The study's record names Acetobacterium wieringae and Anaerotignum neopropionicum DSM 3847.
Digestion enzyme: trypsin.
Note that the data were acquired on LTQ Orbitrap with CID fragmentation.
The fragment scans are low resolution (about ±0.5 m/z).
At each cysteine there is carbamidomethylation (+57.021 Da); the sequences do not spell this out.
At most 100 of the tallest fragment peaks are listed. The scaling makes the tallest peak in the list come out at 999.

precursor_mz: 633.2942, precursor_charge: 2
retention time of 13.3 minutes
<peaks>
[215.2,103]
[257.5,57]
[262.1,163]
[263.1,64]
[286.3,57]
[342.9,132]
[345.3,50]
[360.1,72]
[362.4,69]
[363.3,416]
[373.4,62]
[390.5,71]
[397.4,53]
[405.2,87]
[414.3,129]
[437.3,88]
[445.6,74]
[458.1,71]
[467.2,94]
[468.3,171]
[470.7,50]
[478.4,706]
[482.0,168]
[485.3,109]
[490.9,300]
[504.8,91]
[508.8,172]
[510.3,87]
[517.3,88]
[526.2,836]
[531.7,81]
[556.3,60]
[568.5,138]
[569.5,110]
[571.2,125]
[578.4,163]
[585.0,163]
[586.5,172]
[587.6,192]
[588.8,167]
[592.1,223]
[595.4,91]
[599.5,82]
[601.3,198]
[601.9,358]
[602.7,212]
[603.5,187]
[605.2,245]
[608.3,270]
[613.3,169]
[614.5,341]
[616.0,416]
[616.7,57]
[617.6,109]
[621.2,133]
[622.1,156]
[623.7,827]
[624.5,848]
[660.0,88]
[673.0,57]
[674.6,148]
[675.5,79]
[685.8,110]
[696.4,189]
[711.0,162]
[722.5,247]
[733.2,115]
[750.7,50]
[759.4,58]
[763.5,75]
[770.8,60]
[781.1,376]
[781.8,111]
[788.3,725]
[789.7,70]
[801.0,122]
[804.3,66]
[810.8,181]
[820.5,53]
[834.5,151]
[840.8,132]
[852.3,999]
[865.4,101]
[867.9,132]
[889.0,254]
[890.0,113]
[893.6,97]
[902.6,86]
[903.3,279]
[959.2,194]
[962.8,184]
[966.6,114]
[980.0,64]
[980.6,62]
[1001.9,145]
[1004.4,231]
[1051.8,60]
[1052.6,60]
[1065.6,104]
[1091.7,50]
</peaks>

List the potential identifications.
DVAQAM[Oxidation]GVDTSR [confident, 99%]

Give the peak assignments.
* 262.1 = y2
* 363.3 = y3
* 478.4 = y4
* 781.1 = y7
* 852.3 = y8
* 490.9 = y9^2
* 526.2 = y10^2
* 215.2 = b2
* 286.3 = b3
* 414.3 = b4
* 485.3 = b5
* 788.3 = b8
* 903.3 = b9
* 1004.4 = b10
* 467.2 = b5-H2O
* 624.5 = precursor-H2O^2

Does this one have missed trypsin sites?
There are none.

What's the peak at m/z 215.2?
Peak m/z 215.2 -> b2: the first 2 residues (DV), charge 1+.